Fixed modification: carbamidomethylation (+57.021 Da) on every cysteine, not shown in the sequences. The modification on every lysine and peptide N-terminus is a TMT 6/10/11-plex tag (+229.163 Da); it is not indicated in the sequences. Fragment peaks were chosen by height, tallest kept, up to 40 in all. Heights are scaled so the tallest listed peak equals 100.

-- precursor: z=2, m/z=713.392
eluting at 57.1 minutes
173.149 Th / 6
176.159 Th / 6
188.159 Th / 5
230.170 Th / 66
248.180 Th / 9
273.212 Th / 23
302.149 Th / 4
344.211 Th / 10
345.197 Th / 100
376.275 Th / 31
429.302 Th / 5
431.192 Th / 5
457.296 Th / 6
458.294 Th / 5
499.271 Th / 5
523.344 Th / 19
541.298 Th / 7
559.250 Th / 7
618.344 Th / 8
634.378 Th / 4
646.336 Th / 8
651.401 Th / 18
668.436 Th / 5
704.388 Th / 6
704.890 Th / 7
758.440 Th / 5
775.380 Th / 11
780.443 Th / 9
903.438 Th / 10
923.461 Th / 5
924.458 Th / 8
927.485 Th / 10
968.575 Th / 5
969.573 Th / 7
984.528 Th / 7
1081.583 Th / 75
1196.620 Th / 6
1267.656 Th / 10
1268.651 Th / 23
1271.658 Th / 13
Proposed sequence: DPGFEQFK
Probability correct: 0.99
Modifications: only the fixed ones; Molecular formula: C61[13C]8H102N12[15N]2O18; Backbone bonds with an ion: 7 of 7; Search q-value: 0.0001; Observed mass: 1424.769 Da; Order not shown by the fragments: none
What each peak is:
* 230.170 = whole tag
* 302.149 = int PGF
* 345.197 = b1
* 376.275 = y1
* 431.192 = int PGFE
* 499.271 = b3
* 523.344 = y2
* 541.298 = y7(2+)
* 559.250 = int PGFEQ
* 618.344 = a4
* 634.378 = y3-NH3
* 646.336 = b4
* 651.401 = y3
* 704.388 = precursor-H2O(2+)
* 704.890 = precursor-H2O(2+) M+1
* 775.380 = b5
* 780.443 = y4
* 903.438 = b6
* 984.528 = y6
* 1081.583 = y7

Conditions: Species listed for the study: Homo sapiens and Mus musculus. Sample conditions: method: TMT isobaric labelling, high pH reversed-phase fractionation, nanoLC-MS/MS DDA; fraction: fraction 11. enzyme=trypsin. Precursor fragmentation: HCD.